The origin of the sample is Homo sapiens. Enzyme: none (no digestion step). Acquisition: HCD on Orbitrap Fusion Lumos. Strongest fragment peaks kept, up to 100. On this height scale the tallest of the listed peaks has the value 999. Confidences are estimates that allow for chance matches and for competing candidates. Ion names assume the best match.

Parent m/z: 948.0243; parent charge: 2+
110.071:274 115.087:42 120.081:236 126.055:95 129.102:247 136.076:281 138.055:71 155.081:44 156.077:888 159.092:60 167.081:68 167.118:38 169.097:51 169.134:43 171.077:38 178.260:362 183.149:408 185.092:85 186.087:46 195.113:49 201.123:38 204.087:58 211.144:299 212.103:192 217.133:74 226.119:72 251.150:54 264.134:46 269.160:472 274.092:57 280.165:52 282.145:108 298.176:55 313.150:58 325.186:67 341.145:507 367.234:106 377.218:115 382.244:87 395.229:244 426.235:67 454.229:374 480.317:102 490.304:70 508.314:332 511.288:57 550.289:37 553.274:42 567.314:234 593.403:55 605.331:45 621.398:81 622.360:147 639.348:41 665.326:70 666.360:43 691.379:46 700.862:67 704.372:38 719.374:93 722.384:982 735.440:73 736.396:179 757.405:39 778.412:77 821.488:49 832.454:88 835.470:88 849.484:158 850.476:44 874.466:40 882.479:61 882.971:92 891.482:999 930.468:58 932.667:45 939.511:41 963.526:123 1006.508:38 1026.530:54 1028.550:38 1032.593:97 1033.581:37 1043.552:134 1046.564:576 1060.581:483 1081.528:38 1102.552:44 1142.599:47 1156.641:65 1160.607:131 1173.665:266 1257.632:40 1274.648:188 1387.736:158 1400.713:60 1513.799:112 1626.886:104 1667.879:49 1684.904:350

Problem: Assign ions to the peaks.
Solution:
m/z 891.482: y16++
m/z 722.384: y6
m/z 156.077: y1
m/z 1046.564: y9
m/z 341.145: int. PNE
m/z 1060.581: b10
m/z 269.160: y2
m/z 183.149: a2
m/z 454.229: int. IPNE
m/z 1684.904: y15
m/z 508.314: b5
m/z 211.144: b2
m/z 110.071: immonium H
m/z 1173.665: b11
m/z 395.229: b4
m/z 567.314: int. PNEII
m/z 212.103: int. NP
m/z 1274.648: y11
m/z 1387.736: y12
m/z 849.484: b8
m/z 622.360: int. PPSILN
m/z 1043.552: b10-NH3
m/z 1160.607: y10
m/z 377.218: b4-H2O
m/z 1513.799: b14
m/z 282.145: int. PPS
m/z 367.234: a4
m/z 1626.886: b15
m/z 480.317: a5
m/z 882.971: y16-NH3++
m/z 832.454: b8-NH3
m/z 835.470: y7
m/z 382.244: y3
m/z 185.092: int. PS
m/z 621.398: b6
m/z 735.440: b7
m/z 490.304: b5-H2O
m/z 665.326: int. PNIPNE
m/z 167.081: int. PS-H2O
m/z 325.186: int. PNI
m/z 1156.641: b11-NH3
m/z 882.479: y16-H2O++
m/z 511.288: y4
m/z 298.176: int. PSI
m/z 593.403: a6
m/z 251.150: y2-H2O
m/z 280.165: int. PSI-H2O
m/z 195.113: int. PP
m/z 821.488: a8
m/z 1667.879: y15-NH3
m/z 1142.599: y10-H2O
m/z 264.134: int. PPS-H2O
m/z 939.511: p-NH3++
m/z 639.348: int. PSILNN
m/z 1257.632: y11-NH3
m/z 167.118: int. PP-CO
m/z 201.123: int. SI
m/z 704.372: y6-H2O
m/z 1028.550: y9-H2O

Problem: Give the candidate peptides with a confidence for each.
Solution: {"IPPSILNNPNIPNEIIH": 0.99}

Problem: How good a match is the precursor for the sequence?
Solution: Computed m/z 948.0229, giving +1.5 ppm error.

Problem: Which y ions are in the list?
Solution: y1, y2, y3, y4, y6, y7, y9, y10, y11, y12, y15 and y16.